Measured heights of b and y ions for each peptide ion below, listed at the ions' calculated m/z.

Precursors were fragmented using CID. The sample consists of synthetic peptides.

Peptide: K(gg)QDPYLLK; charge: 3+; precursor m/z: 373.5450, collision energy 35
- m/z:130.6021; y:15; id:y2++
- m/z:147.1128; y:39; id:y1
- m/z:186.1055; y:21; id:b2++
- m/z:187.1441; y:7; id:y3++
- m/z:260.1969; y:52; id:y2
- m/z:268.6758; y:5; id:y4++
- m/z:292.1454; y:8; id:b4++
- m/z:317.2021; y:100; id:y5++
- m/z:373.2809; y:2; id:y3
- m/z:430.2191; y:23; id:b6++
- m/z:438.7449; y:10; id:y7++
- m/z:486.2307; y:53; id:b3
- m/z:486.7611; y:26; id:b7++
- m/z:536.3442; y:16; id:y4
- m/z:583.2834; y:10; id:b4
- m/z:633.3970; y:60; id:y5
- m/z:746.3468; y:5; id:b5
- m/z:748.4240; y:30; id:y6
- m/z:859.4308; y:2; id:b6

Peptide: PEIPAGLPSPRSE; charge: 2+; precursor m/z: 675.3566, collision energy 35
- m/z:227.1026; y:17; id:b2
- m/z:340.1867; y:24; id:b3
- m/z:488.2463; y:7; id:y4
- m/z:505.7669; y:10; id:y10++
- m/z:508.2766; y:3; id:b5
- m/z:558.3140; y:1; id:b11++
- m/z:562.3090; y:18; id:y11++
- m/z:565.2980; y:6; id:b6
- m/z:575.2784; y:2; id:y5
- m/z:601.8300; y:3; id:b12++
- m/z:775.4349; y:1; id:b8
- m/z:785.4152; y:4; id:y7
- m/z:842.4366; y:8; id:y8
- m/z:862.4669; y:3; id:b9
- m/z:913.4738; y:4; id:y9
- m/z:1010.5266; y:100; id:y10
- m/z:1123.6106; y:6; id:y11

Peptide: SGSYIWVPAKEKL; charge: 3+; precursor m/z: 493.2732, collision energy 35
- m/z:145.0608; y:3; id:b2
- m/z:232.0928; y:8; id:b3
- m/z:259.1708; y:2; id:y4++
- m/z:260.1969; y:1; id:y2
- m/z:343.2158; y:23; id:y6++
- m/z:392.7500; y:17; id:y7++
- m/z:395.1561; y:7; id:b4
- m/z:485.7896; y:46; id:y8++
- m/z:508.2402; y:10; id:b5
- m/z:517.3344; y:1; id:y4
- m/z:542.3317; y:74; id:y9++
- m/z:588.3715; y:1; id:y5
- m/z:609.8113; y:2; id:b11++
- m/z:623.8633; y:61; id:y10++
- m/z:667.3793; y:100; id:y11++
- m/z:673.8588; y:3; id:b12++
- m/z:685.4243; y:33; id:y6
- m/z:694.3195; y:5; id:b6
- m/z:695.8901; y:12; id:y12++
- m/z:784.4927; y:3; id:y7
- m/z:793.3879; y:2; id:b7
- m/z:970.5720; y:1; id:y8

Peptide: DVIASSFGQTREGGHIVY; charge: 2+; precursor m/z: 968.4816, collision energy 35
- m/z:328.1867; y:2; id:b3
- m/z:399.2238; y:2; id:b4
- m/z:486.2558; y:1; id:b5
- m/z:531.2925; y:1; id:y4
- m/z:608.8071; y:2; id:y11++
- m/z:645.3355; y:2; id:y6
- m/z:703.3389; y:1; id:b14++
- m/z:720.3563; y:1; id:b7
- m/z:769.3734; y:4; id:y14++
- m/z:771.8684; y:52; id:b15++
- m/z:774.3781; y:3; id:y7
- m/z:804.8919; y:7; id:y15++
- m/z:828.4105; y:37; id:b16++
- m/z:861.4339; y:6; id:y16++
- m/z:877.9446; y:100; id:b17++
- m/z:905.4363; y:1; id:b9
- m/z:910.9681; y:7; id:y17++
- m/z:930.4792; y:8; id:y8
- m/z:1006.4840; y:2; id:b10
- m/z:1031.5269; y:8; id:y9
- m/z:1159.5854; y:3; id:y10
- m/z:1162.5851; y:7; id:b11
- m/z:1216.6069; y:12; id:y11
- m/z:1291.6277; y:8; id:b12
- m/z:1348.6492; y:3; id:b13
- m/z:1363.6753; y:5; id:y12
- m/z:1405.6707; y:8; id:b14
- m/z:1450.7074; y:4; id:y13
- m/z:1537.7394; y:4; id:y14
- m/z:1542.7295; y:2; id:b15
- m/z:1608.7765; y:2; id:y15

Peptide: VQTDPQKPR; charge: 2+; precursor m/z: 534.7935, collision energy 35
- m/z:175.1190; y:3; id:y1
- m/z:228.1343; y:33; id:b2
- m/z:272.1717; y:17; id:y2
- m/z:313.1927; y:11; id:y5++
- m/z:329.1819; y:3; id:b3
- m/z:370.7061; y:2; id:y6++
- m/z:400.2667; y:8; id:y3
- m/z:421.2299; y:24; id:y7++
- m/z:444.2089; y:24; id:b4
- m/z:447.7376; y:2; id:b8++
- m/z:485.2592; y:22; id:y8++
- m/z:528.3253; y:39; id:y4
- m/z:625.3780; y:100; id:y5
- m/z:669.3203; y:3; id:b6
- m/z:740.4050; y:12; id:y6
- m/z:797.4152; y:6; id:b7
- m/z:841.4526; y:56; id:y7

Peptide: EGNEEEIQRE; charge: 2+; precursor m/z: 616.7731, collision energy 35
- m/z:187.0713; y:2; id:b2
- m/z:301.1143; y:3; id:b3
- m/z:304.1616; y:43; id:y2
- m/z:402.1983; y:2; id:y6++
- m/z:430.1569; y:8; id:b4
- m/z:432.2201; y:69; id:y3
- m/z:523.7411; y:19; id:y8++
- m/z:543.2465; y:100; id:b9++
- m/z:545.3042; y:51; id:y4
- m/z:552.2518; y:37; id:y9++
- m/z:559.1995; y:14; id:b5
- m/z:674.3468; y:43; id:y5
- m/z:688.2421; y:5; id:b6
- m/z:801.3261; y:9; id:b7
- m/z:803.3893; y:28; id:y6
- m/z:929.3847; y:7; id:b8
- m/z:932.4319; y:9; id:y7
- m/z:1046.4749; y:2; id:y8
- m/z:1085.4858; y:6; id:b9

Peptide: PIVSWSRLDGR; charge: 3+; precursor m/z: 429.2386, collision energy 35
- m/z:211.1441; y:7; id:b2
- m/z:232.1404; y:10; id:y2
- m/z:310.2125; y:2; id:b3
- m/z:445.2356; y:2; id:y7++
- m/z:460.2514; y:1; id:y4
- m/z:488.7516; y:16; id:y8++
- m/z:527.7877; y:4; id:b9++
- m/z:538.2858; y:100; id:y9++
- m/z:594.8278; y:11; id:y10++

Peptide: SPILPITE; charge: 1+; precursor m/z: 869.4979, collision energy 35
- m/z:249.1081; y:4; id:y2
- m/z:298.1761; y:5; id:b3
- m/z:411.2602; y:17; id:b4
- m/z:459.2449; y:100; id:y4
- m/z:508.3130; y:4; id:b5
- m/z:572.3290; y:20; id:y5
- m/z:621.3970; y:22; id:b6
- m/z:722.4447; y:21; id:b7

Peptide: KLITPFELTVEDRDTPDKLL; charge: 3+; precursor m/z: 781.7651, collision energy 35
- m/z:242.1863; y:2; id:b2
- m/z:245.1860; y:3; id:y2
- m/z:355.2704; y:4; id:b3
- m/z:373.2809; y:4; id:y3
- m/z:456.3181; y:10; id:b4
- m/z:479.2718; y:6; id:y8++
- m/z:488.3079; y:2; id:y4
- m/z:522.3104; y:2; id:b9++
- m/z:536.7853; y:4; id:y9++
- m/z:585.3607; y:7; id:y5
- m/z:601.3066; y:1; id:y10++
- m/z:650.8408; y:4; id:y11++
- m/z:686.4083; y:14; id:y6
- m/z:693.8794; y:2; id:b12++
- m/z:700.4392; y:7; id:b6
- m/z:701.3646; y:3; id:y12++
- m/z:757.9067; y:6; id:y13++
- m/z:771.9299; y:2; id:b13++
- m/z:801.4352; y:1; id:y7
- m/z:822.4280; y:6; id:y14++
- m/z:829.4818; y:29; id:b7
- m/z:879.9673; y:46; id:b15++
- m/z:895.9622; y:1; id:y15++
- m/z:928.4937; y:2; id:b16++
- m/z:942.5659; y:4; id:b8
- m/z:944.4885; y:58; id:y16++
- m/z:957.5364; y:9; id:y8
- m/z:986.0071; y:53; id:b17++
- m/z:995.0124; y:58; id:y17++
- m/z:1043.6135; y:15; id:b9
- m/z:1050.0546; y:74; id:b18++
- m/z:1051.5544; y:68; id:y18++
- m/z:1072.5634; y:3; id:y9
- m/z:1106.5967; y:5; id:b19++
- m/z:1108.0964; y:100; id:y19++
- m/z:1142.6820; y:2; id:b10
- m/z:1201.6060; y:3; id:y10
- m/z:1271.7246; y:2; id:b11
- m/z:1386.7515; y:3; id:b12
- m/z:1401.7220; y:1; id:y12

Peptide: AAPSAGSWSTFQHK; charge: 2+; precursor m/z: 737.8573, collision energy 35
- m/z:284.1717; y:1; id:y2
- m/z:398.2034; y:1; id:b5
- m/z:542.2569; y:1; id:b7
- m/z:559.2987; y:2; id:y4
- m/z:574.7778; y:2; id:y10++
- m/z:660.3464; y:2; id:y5
- m/z:666.8202; y:100; id:y12++
- m/z:702.3387; y:3; id:y13++
- m/z:728.3362; y:13; id:b8
- m/z:747.3784; y:4; id:y6
- m/z:933.4577; y:4; id:y7
- m/z:1020.4897; y:3; id:y8
- m/z:1077.5112; y:9; id:y9
- m/z:1148.5483; y:2; id:y10
- m/z:1191.5430; y:1; id:b12
- m/z:1235.5803; y:1; id:y11
- m/z:1328.6018; y:2; id:b13
- m/z:1332.6332; y:1; id:y12

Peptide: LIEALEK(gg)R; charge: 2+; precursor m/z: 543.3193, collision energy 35
- m/z:175.1190; y:7; id:y1
- m/z:227.1754; y:32; id:b2
- m/z:356.2180; y:17; id:b3
- m/z:417.2568; y:37; id:y2
- m/z:427.2551; y:32; id:b4
- m/z:430.2352; y:36; id:y6++
- m/z:486.7773; y:35; id:y7++
- m/z:659.3835; y:42; id:y4
- m/z:669.3818; y:12; id:b6
- m/z:730.4206; y:51; id:y5
- m/z:859.4632; y:100; id:y6
- m/z:911.5197; y:11; id:b7

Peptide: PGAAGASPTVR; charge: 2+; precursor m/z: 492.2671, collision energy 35
- m/z:155.0815; y:11; id:b2
- m/z:175.1190; y:3; id:y1
- m/z:226.1186; y:32; id:b3
- m/z:297.1557; y:31; id:b4
- m/z:354.1772; y:10; id:b5
- m/z:375.2350; y:2; id:y3
- m/z:415.2299; y:1; id:y9++
- m/z:425.2143; y:21; id:b6
- m/z:443.7407; y:1; id:y10++
- m/z:472.2878; y:26; id:y4
- m/z:512.2463; y:7; id:b7
- m/z:559.3198; y:49; id:y5
- m/z:609.2991; y:1; id:b8
- m/z:630.3569; y:27; id:y6
- m/z:687.3784; y:100; id:y7
- m/z:758.4155; y:36; id:y8
- m/z:809.4152; y:3; id:b10
- m/z:829.4526; y:18; id:y9
- m/z:886.4741; y:18; id:y10